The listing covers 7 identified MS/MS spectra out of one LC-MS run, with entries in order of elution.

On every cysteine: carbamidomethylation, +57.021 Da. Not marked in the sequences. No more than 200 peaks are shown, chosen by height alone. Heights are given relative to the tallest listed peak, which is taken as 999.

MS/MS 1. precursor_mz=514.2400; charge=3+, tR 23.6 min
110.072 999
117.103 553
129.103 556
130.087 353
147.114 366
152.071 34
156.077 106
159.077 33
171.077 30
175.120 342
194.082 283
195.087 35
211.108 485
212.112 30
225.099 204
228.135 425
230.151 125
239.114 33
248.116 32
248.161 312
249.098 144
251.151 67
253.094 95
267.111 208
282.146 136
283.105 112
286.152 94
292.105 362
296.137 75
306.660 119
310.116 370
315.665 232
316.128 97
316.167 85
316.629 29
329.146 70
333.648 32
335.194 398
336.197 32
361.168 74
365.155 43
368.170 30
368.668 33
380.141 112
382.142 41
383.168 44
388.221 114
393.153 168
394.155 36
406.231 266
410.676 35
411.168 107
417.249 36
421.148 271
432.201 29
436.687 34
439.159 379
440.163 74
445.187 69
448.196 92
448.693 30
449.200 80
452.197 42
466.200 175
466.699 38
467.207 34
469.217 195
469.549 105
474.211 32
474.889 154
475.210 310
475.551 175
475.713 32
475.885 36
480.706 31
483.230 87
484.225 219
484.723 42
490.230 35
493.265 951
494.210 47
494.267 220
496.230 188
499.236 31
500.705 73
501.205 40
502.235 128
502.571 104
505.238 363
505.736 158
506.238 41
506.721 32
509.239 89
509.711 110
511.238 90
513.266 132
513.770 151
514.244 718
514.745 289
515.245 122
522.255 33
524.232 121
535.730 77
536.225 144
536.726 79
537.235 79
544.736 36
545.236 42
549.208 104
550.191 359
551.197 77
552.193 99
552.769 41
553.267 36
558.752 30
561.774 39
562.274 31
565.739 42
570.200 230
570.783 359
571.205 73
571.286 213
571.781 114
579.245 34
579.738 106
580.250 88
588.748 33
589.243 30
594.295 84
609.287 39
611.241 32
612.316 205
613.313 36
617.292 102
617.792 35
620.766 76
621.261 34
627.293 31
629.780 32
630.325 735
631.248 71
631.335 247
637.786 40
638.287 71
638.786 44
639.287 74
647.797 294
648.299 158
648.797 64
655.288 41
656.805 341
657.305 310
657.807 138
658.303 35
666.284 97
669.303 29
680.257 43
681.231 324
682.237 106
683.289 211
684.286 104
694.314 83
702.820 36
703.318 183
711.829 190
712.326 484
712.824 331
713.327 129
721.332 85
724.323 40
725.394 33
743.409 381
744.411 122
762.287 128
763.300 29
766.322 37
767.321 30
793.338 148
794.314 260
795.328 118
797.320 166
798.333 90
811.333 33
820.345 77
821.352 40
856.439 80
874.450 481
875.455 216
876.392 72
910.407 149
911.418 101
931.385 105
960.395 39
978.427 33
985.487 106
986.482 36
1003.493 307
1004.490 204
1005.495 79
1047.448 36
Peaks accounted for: y1 +K at 147.114; y2 +T at 248.161; y3 +S at 335.194; y4 +A at 406.231; y5 +S at 493.265; y6 +H at 630.325; y6++ at 315.665; y7 +I at 743.409; y8 +M at 874.450; y9 +E at 1003.493; y10++ +H at 570.783; y12++ +GD at 656.805; b2 +VQ at 228.135; b6 at 666.284; b6++ at 333.648; b7 +M at 797.320; b8 +I at 910.407; y1-H2O at 129.103; y1-NH3 at 130.087; y2-H2O at 230.151; y4-H2O at 388.221; y6-H2O at 612.316; y6-H2O++ at 306.660; y7-H2O at 725.394; y8-H2O at 856.439; y9-H2O at 985.487; y10-H2O++ at 561.774; y12-H2O++ at 647.797; y13-H2O++ at 711.829; y13-NH3++ at 712.326; b2-NH3 at 211.108; b10-H2O++ at 558.752; b12-H2O++ at 637.786; int(SA) at 159.077; int(HS) at 225.099; int(HE-CO) at 239.114; int(HE-H2O) at 249.098; int(IH) at 251.151; int(DH) at 253.094; int(HE) at 267.111; int(HSA) at 296.137; int(GDH) at 310.116; int(HSAS) at 383.168; int(GDHE) at 439.159; int(HEMI) at 511.238; imm. H at 110.072; b2-NH3 isotope at 212.112; y6++ isotope at 316.167; y3 isotope at 336.197; int(GDHE) isotope at 440.163; y5 isotope at 494.267; y10-H2O++ isotope at 562.274; y10++ isotope at 571.286; b12-H2O++ isotope at 638.287; b12-H2O++ 2nd isotope at 638.786; y12-H2O++ isotope at 648.299; y12-H2O++ 2nd isotope at 648.797; y12++ isotope at 657.305; y12++ 2nd isotope at 657.807; y12++ 3rd isotope at 658.303; y13-NH3++ isotope at 712.824; y13-NH3++ 2nd isotope at 713.327; y7 isotope at 744.411; y8 isotope at 875.455; b8 isotope at 911.418; y9-H2O isotope at 986.482; y9 isotope at 1004.490; y9 2nd isotope at 1005.495
Putative IDs: {"VQGDHEMIHSASTK at M+1": "probable"}

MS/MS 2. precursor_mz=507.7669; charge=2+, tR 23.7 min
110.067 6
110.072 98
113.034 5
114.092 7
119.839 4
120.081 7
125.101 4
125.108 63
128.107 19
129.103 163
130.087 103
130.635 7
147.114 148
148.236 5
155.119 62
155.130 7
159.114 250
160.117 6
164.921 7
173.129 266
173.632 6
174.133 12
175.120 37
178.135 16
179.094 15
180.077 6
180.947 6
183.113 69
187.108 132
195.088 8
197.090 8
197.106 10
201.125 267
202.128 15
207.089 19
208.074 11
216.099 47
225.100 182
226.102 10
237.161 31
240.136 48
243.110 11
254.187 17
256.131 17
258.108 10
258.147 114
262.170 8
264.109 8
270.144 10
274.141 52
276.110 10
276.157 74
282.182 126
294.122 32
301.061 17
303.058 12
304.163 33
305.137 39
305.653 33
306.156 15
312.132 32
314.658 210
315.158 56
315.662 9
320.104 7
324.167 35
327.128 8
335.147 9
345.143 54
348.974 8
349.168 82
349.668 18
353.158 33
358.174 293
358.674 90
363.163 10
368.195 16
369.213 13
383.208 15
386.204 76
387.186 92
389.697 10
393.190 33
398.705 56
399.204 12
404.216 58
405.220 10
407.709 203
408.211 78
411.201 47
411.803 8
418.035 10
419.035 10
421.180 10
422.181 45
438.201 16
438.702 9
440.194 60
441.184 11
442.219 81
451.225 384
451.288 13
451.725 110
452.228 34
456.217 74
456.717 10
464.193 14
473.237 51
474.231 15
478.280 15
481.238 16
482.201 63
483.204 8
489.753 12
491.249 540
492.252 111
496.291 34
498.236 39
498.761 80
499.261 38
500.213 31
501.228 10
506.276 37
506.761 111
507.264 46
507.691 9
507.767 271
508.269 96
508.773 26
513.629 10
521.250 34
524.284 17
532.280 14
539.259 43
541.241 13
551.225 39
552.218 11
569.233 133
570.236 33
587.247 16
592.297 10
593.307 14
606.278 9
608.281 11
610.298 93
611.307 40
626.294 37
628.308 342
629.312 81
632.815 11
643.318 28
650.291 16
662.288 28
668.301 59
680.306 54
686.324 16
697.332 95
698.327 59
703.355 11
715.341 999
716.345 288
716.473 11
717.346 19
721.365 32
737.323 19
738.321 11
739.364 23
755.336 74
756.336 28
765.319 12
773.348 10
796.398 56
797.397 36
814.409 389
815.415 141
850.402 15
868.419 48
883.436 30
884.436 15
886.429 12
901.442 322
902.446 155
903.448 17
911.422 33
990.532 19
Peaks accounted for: y1 +K at 147.114; y2 +E at 276.157; y3 +Q at 404.216; y4 +S at 491.249; y5 +H at 628.308; y5++ at 314.658; y6 +S at 715.341; y6++ at 358.174; y7 +V at 814.409; y7++ at 407.709; y8 +S at 901.442; y8++ at 451.225; b2 +LS at 201.125; b5 +VSH at 524.284; b8 +SQE at 868.419; y1-H2O at 129.103; y1-NH3 at 130.087; y2-H2O at 258.147; y3-H2O at 386.204; y3-NH3 at 387.186; y4-H2O at 473.237; y5-H2O at 610.298; y5-H2O++ at 305.653; y6-H2O at 697.332; y6-H2O++ at 349.168; y7-H2O at 796.398; y7-H2O++ at 398.705; y8-H2O at 883.436; y8-H2O++ at 442.219; b2-H2O at 183.113; b3-H2O at 282.182; b4-H2O at 369.213; b6-H2O at 593.307; b7-H2O at 721.365; b8-H2O at 850.402; a2 at 173.129; a5 at 496.291; parent-H2O++ at 498.761; parent++ at 507.767; int(SV-CO) at 159.114; int(SV) at 187.108; int(SH-CO) at 197.106; int(SH-H2O) at 207.089; int(SQ) at 216.099; int(SH) at 225.100; int(SVS-H2O) at 256.131; int(QE) at 258.108; int(SVS) at 274.141; int(SHS-H2O) at 294.122; int(VSH-H2O) at 306.156; int(SHS) at 312.132; int(VSH) at 324.167; int(HSQ-H2O) at 335.147; int(SQE) at 345.143; int(HSQ) at 353.158; int(SVSH) at 411.201; int(SHSQ) at 440.194; int(HSQE) at 482.201; imm. H at 110.072; int(SV-CO) isotope at 160.117; a2 isotope at 174.133; b2 isotope at 202.128; int(SH) isotope at 226.102; y5++ isotope at 315.158; y5++ 2nd isotope at 315.662; y6-H2O++ isotope at 349.668; y6++ isotope at 358.674; y7-H2O++ isotope at 399.204; y3 isotope at 405.220; y7++ isotope at 408.211; y8++ isotope at 451.725; y8++ 2nd isotope at 452.228; int(HSQE) isotope at 483.204; y4 isotope at 492.252; parent-H2O++ isotope at 499.261; parent++ isotope at 508.269; parent++ 2nd isotope at 508.773; y5-H2O isotope at 611.307; y5 isotope at 629.312; y6 isotope at 716.345; y6 2nd isotope at 717.346; y7-H2O isotope at 797.397; y7 isotope at 815.415; y8-H2O isotope at 884.436; y8 isotope at 902.446; y8 2nd isotope at 903.448
Putative IDs: {"LSVSHSQEK": "confident"}

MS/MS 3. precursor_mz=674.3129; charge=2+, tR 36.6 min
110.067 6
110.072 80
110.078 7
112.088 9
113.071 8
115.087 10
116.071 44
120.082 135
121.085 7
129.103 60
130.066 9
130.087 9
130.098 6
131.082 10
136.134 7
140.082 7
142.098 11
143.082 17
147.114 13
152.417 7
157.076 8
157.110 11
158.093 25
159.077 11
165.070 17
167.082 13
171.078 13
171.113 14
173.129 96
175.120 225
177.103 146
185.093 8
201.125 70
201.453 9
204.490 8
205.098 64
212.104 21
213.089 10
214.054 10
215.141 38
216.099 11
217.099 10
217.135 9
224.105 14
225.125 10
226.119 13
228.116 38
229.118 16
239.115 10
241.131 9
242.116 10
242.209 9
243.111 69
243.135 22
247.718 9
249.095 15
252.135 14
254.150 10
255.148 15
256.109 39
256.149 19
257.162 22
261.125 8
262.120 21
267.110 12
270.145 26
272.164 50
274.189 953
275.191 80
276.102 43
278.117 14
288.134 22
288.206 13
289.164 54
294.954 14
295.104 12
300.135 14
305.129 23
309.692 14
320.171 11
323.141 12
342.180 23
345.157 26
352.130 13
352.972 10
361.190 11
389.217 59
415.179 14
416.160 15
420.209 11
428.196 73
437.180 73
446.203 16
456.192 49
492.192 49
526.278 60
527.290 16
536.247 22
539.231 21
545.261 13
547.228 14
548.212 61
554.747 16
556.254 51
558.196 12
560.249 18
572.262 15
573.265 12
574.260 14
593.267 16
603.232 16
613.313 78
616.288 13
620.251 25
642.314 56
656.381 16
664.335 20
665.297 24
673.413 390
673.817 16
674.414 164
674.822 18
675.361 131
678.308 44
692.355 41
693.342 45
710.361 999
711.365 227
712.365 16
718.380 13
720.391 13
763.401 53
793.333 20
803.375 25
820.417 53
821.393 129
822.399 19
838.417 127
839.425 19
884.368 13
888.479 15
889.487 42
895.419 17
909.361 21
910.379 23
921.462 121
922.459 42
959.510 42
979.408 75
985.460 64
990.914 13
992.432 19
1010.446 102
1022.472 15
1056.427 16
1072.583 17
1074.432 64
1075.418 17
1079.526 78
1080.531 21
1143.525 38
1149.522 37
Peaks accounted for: y1 +R at 175.120; y2 +V at 274.189; y3 +D at 389.217; y4 +H at 526.278; y5 +S at 613.313; y6 +P at 710.361; y7 +Q at 838.417; y8 +M(ox) at 985.460; y10 +GT at 1143.525; y10++ at 572.262; b2 +GF at 205.098; b3 +G at 262.120; b10 at 1074.432; y1-H2O at 157.110; y1-NH3 at 158.093; y2-NH3 at 257.162; y6-H2O at 692.355; y7-H2O at 820.417; y7-NH3 at 821.393; y8-CH4SO at 921.462; y10-CH4SO at 1079.526; b4-H2O at 345.157; b5-CH4SO at 446.203; b5-H2O at 492.192; b6-H2O at 620.251; b10-H2O at 1056.427; a2 at 177.103; parent-CH4SO++ at 642.314; int(GT-CO) at 131.082; int(GT) at 159.077; int(PS-H2O) at 167.082; int(PS) at 185.093; int(QP) at 226.119; int(M(ox)Q) at 276.102; int(PSHD) at 437.180; int(PSHDV) at 536.247; imm. H at 110.072; imm. R-NH3 at 112.088; imm. F at 120.082; imm. F isotope at 121.085; y2 isotope at 275.191; y6 isotope at 711.365; y6 2nd isotope at 712.365; y7-NH3 isotope at 822.399; y7 isotope at 839.425; y8-CH4SO isotope at 922.459; y10-CH4SO isotope at 1080.531
Putative IDs: {"GFGTM(ox)QPSHDVR": "confident"}

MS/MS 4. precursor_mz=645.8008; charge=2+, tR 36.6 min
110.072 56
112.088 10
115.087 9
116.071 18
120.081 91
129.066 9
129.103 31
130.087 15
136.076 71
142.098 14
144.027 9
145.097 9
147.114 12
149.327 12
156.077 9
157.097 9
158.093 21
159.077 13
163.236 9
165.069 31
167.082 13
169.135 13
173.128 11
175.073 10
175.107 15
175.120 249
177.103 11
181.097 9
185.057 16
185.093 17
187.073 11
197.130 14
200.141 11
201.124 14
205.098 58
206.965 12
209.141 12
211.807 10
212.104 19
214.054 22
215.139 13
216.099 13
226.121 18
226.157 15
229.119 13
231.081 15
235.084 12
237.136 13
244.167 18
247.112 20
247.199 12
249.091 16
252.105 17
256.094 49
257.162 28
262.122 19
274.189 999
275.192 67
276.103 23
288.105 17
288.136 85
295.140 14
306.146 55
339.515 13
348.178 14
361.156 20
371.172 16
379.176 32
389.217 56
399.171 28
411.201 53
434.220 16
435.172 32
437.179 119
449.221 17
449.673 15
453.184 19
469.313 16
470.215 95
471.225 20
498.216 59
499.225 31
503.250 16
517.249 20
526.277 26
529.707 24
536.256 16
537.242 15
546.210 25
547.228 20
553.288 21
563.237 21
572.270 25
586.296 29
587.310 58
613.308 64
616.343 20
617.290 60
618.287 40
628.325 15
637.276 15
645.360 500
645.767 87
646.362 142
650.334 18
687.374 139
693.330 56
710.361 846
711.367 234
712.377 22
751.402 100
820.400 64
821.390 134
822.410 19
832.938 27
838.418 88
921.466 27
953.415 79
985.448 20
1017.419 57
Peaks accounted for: y1 +R at 175.120; y2 +V at 274.189; y3 +D at 389.217; y4 +H at 526.277; y5 +S at 613.308; y6 +P at 710.361; y7 +Q at 838.418; y8 +M(ox) at 985.448; y10++ +GT at 572.270; b2 +FG at 205.098; b3 +T at 306.146; b4 +M(ox) at 453.184; b9 at 1017.419; y1-NH3 at 158.093; y2-NH3 at 257.162; y6-NH3 at 693.330; y7-NH3 at 821.390; y7-NH3++ at 411.201; b3-H2O at 288.136; b4-H2O at 435.172; b5-H2O at 563.237; b9-CH4SO at 953.415; a2 at 177.103; int(PS-CO) at 157.097; int(GT) at 159.077; int(PS-H2O) at 167.082; int(PS) at 185.093; int(QP) at 226.121; int(TM(ox)-H2O) at 231.081; int(TM(ox)) at 249.091; int(M(ox)Q) at 276.103; int(PSHD) at 437.179; imm. H at 110.072; imm. R-NH3 at 112.088; imm. F at 120.081; y2 isotope at 275.192; y6 isotope at 711.367
Putative IDs: {"FGTM(ox)QPSHDVR": "confident"}

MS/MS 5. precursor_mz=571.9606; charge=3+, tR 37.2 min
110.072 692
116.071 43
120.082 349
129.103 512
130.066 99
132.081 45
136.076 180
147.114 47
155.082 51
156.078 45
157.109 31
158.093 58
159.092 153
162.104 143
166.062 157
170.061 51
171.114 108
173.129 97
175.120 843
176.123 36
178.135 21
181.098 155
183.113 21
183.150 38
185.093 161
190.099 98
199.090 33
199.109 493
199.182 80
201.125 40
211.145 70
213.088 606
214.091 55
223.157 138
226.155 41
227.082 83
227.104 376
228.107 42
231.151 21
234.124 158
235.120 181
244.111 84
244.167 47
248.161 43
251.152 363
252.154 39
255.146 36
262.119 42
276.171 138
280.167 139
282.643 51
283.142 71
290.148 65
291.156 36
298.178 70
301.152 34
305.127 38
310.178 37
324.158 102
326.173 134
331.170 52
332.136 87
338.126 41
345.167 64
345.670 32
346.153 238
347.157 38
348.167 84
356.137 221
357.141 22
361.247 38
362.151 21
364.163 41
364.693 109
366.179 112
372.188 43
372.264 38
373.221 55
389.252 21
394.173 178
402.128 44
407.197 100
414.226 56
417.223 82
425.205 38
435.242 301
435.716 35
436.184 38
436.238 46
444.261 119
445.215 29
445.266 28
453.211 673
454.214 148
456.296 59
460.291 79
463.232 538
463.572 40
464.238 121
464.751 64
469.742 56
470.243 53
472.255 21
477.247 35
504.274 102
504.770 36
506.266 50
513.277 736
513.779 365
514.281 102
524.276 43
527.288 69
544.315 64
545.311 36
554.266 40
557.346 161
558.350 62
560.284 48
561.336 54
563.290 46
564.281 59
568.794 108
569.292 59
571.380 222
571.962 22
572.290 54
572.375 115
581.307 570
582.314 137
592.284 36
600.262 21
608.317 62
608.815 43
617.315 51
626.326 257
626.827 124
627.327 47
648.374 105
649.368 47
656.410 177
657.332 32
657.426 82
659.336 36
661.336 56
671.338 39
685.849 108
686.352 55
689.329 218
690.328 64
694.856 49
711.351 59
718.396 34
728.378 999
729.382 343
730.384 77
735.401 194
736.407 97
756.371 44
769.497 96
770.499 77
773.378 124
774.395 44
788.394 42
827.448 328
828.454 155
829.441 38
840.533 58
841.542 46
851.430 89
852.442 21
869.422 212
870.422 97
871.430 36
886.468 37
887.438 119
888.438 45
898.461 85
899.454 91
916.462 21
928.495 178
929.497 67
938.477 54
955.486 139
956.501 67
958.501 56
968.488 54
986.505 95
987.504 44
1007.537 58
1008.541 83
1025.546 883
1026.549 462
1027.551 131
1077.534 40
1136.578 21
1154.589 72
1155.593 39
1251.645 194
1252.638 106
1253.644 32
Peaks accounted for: y1 +R at 175.120; y2 +D at 290.148; y3 +Y at 453.211; y4 +K at 581.307; y4++ at 291.156; y5 +F at 728.378; y5++ at 364.693; y6 +V at 827.448; y6++ at 414.226; y7 +T at 928.495; y7++ at 464.751; y8 +P at 1025.546; y8++ at 513.277; y9 +E at 1154.589; y10 +P at 1251.645; y10++ at 626.326; y11++ +H at 694.856; y11+++ at 463.572; b2 +PD at 213.088; b3 +I at 326.173; b4 +H at 463.232; b5 +P at 560.284; b6 +E at 689.329; b6++ at 345.167; b8 +PT at 887.438; b9 +V at 986.505; y1-H2O at 157.109; y1-NH3 at 158.093; y3-NH3 at 436.184; y4-NH3 at 564.281; y4-NH3++ at 282.643; y5-NH3 at 711.351; y8-H2O at 1007.537; y8-H2O++ at 504.274; y9-H2O at 1136.578; y9-H2O++ at 568.794; y10-H2O++ at 617.315; y11-H2O++ at 685.849; b8-H2O at 869.422; b9-H2O at 968.488; a2 at 185.093; a3 at 298.178; a6 at 661.336; a9 at 958.501; parent+++ at 571.962; int(PT-CO) at 171.114; int(TV-CO) at 173.129; int(PT-H2O) at 181.098; int(TV-H2O) at 183.113; int(PT) at 199.109; int(TV) at 201.125; int(IH-CO) at 223.157; int(PE) at 227.104; int(HP) at 235.120; int(IH) at 251.152; int(FK) at 276.171; int(PEP) at 324.158; int(HPE-H2O) at 346.153; int(HPE) at 364.163; int(DIH) at 366.179; int(KYD) at 407.197; int(PEPT) at 425.205; int(IHPE) at 477.247; int(PEPTV) at 524.276; int(FKYD) at 554.266; int(PTVFKY) at 736.407; imm. H at 110.072; imm. F at 120.082; imm. Y at 136.076; y1 isotope at 176.123; b2 isotope at 214.091; int(PE) isotope at 228.107; int(IH) isotope at 252.154; b6++ isotope at 345.670; int(HPE-H2O) isotope at 347.157; y3 isotope at 454.214; b4 isotope at 464.238; y8++ isotope at 513.779; y8++ 2nd isotope at 514.281; y9-H2O++ isotope at 569.292; y4 isotope at 582.314; y10++ isotope at 626.827; y10++ 2nd isotope at 627.327; y11-H2O++ isotope at 686.352; b6 isotope at 690.328; y5 isotope at 729.382; y5 2nd isotope at 730.384; y6 isotope at 828.454; b8-H2O isotope at 870.422; b8-H2O 2nd isotope at 871.430; b8 isotope at 888.438; y7 isotope at 929.497; b9 isotope at 987.504; y8 isotope at 1026.549; y8 2nd isotope at 1027.551; y9 isotope at 1155.593; y10 isotope at 1252.638; y10 2nd isotope at 1253.644
Putative IDs: {"PDIHPEPTVFKYDR": "confident"}

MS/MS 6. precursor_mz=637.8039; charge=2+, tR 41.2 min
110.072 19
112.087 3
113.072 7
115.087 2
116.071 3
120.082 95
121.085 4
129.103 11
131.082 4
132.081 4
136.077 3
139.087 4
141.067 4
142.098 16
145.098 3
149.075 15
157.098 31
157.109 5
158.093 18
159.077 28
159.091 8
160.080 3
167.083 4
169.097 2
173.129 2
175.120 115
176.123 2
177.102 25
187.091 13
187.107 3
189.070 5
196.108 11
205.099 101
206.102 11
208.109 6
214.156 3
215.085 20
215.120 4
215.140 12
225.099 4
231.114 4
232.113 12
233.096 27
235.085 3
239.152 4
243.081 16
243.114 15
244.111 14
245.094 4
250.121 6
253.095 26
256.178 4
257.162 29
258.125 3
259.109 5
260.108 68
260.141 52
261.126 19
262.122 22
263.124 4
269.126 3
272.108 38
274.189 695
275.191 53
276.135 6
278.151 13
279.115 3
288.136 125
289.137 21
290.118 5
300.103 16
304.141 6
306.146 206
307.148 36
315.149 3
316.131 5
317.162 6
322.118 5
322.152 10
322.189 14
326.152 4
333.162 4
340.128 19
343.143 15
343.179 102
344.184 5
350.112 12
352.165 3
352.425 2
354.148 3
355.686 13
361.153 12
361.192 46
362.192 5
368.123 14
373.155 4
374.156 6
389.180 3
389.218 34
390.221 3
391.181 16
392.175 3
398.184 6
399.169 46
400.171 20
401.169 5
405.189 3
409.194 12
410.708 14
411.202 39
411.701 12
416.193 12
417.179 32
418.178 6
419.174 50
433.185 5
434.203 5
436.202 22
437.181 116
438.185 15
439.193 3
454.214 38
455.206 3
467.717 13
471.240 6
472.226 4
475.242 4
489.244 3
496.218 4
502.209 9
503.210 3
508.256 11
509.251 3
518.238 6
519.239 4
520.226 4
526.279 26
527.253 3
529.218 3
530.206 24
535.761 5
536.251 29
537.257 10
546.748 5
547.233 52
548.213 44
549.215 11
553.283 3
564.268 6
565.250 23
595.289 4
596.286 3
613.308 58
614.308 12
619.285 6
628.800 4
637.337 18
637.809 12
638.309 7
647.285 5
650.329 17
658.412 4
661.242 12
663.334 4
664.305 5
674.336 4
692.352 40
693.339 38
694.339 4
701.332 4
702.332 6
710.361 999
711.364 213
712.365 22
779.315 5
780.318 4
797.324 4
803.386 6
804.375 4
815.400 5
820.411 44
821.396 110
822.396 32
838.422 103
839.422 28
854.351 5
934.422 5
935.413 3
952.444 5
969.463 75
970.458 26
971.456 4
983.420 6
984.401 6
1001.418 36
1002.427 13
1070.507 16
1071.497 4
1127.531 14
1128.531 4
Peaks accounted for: y1 +R at 175.120; y2 +V at 274.189; y3 +D at 389.218; y4 +H at 526.279; y5 +S at 613.308; y6 +P at 710.361; y6++ at 355.686; y7 +Q at 838.422; y8 +M at 969.463; y9 +T at 1070.507; y9++ at 535.761; y10 +G at 1127.531; y10++ at 564.268; b2 +FG at 205.099; b3 +T at 306.146; b4 +M at 437.181; b5 +Q at 565.250; b9 at 1001.418; y1-H2O at 157.109; y1-NH3 at 158.093; y2-H2O at 256.178; y2-NH3 at 257.162; y4-NH3 at 509.251; y6-H2O at 692.352; y6-NH3 at 693.339; y7-H2O at 820.411; y7-NH3 at 821.396; y7-H2O++ at 410.708; y7-NH3++ at 411.202; y8-NH3 at 952.444; b2-H2O at 187.091; b3-H2O at 288.136; b4-H2O at 419.174; b5-H2O at 547.233; b5-NH3 at 548.213; b9-H2O at 983.420; b9-NH3 at 984.401; a2 at 177.102; a3 at 278.151; a4 at 409.194; parent-H2O++ at 628.800; parent++ at 637.809; int(GT-CO) at 131.082; int(GT-H2O) at 141.067; int(GT) at 159.077; int(TM-H2O) at 215.085; int(SH) at 225.099; int(MQ-CO) at 232.113; int(TM) at 233.096; int(HD) at 253.095; int(MQ) at 260.108; int(GTM-H2O) at 272.108; int(GTM) at 290.118; int(PSH-H2O) at 304.141; int(SHD-H2O) at 322.118; int(PSH) at 322.152; int(SHD) at 340.128; int(TMQ-H2O) at 343.143; int(HDV) at 352.165; int(TMQ) at 361.153; int(GTMQ) at 418.178; int(SHDV) at 439.193; int(PSHDV) at 536.251; imm. H at 110.072; imm. R-NH3 at 112.087; imm. F at 120.082; imm. F isotope at 121.085; int(GT) isotope at 160.080; y1 isotope at 176.123; b2 isotope at 206.102; y2 isotope at 275.191; b3-H2O isotope at 289.137; b3 isotope at 307.148; y3 isotope at 390.221; y7-NH3++ isotope at 411.701; b4 isotope at 438.185; int(PSHDV) isotope at 537.257; b5-NH3 isotope at 549.215; y5 isotope at 614.308; parent++ isotope at 638.309; y6-NH3 isotope at 694.339; y6 isotope at 711.364; y6 2nd isotope at 712.365; y7-NH3 isotope at 822.396; y7 isotope at 839.422; y8 isotope at 970.458; y8 2nd isotope at 971.456; b9 isotope at 1002.427; y10 isotope at 1128.531
Putative IDs: {"FGTMQPSHDVR": "confident"}

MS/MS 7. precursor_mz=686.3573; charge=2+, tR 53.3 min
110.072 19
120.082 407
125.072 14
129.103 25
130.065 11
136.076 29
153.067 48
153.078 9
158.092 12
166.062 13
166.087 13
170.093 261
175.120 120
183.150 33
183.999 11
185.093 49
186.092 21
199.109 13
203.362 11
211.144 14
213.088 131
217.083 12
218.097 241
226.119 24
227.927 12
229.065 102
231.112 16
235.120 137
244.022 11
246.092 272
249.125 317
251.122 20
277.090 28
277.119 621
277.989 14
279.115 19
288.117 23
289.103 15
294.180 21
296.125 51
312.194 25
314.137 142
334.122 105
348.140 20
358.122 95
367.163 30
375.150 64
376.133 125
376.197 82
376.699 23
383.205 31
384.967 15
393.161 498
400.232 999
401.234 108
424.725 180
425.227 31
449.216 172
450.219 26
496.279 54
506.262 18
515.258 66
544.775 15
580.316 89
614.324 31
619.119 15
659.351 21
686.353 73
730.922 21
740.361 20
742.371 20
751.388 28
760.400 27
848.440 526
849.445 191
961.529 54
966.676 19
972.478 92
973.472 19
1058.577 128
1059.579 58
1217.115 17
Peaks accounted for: y1 +R at 175.120; y3 +PQ at 400.232; y4 +D at 515.258; y5 +V at 614.324; y6 +H at 751.388; y6++ at 376.197; y7 +P at 848.440; y7++ at 424.725; y8 +L at 961.529; y9 +P at 1058.577; y10++ +T at 580.316; b2 +PD at 213.088; b3 +T at 314.137; b9 at 972.478; y1-NH3 at 158.092; y3-NH3 at 383.205; b3-H2O at 296.125; b5-H2O at 506.262; a2 at 185.093; parent++ at 686.353; int(PL-CO) at 183.150; int(TP) at 199.109; int(PL) at 211.144; int(DT) at 217.083; int(PQ) at 226.119; int(PH) at 235.120; int(TPL-H2O) at 294.180; int(TPL) at 312.194; int(PHVD) at 449.216; int(PLPHVD) at 659.351; imm. H at 110.072; y6++ isotope at 376.699; y3 isotope at 401.234; y7++ isotope at 425.227; int(PHVD) isotope at 450.219; y7 isotope at 849.445; b9 isotope at 973.472; y9 isotope at 1059.579
Putative IDs: {"PDTPLPHVDPQR": "confident"}

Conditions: Organism of origin: Homo sapiens. Fragmentation: HCD.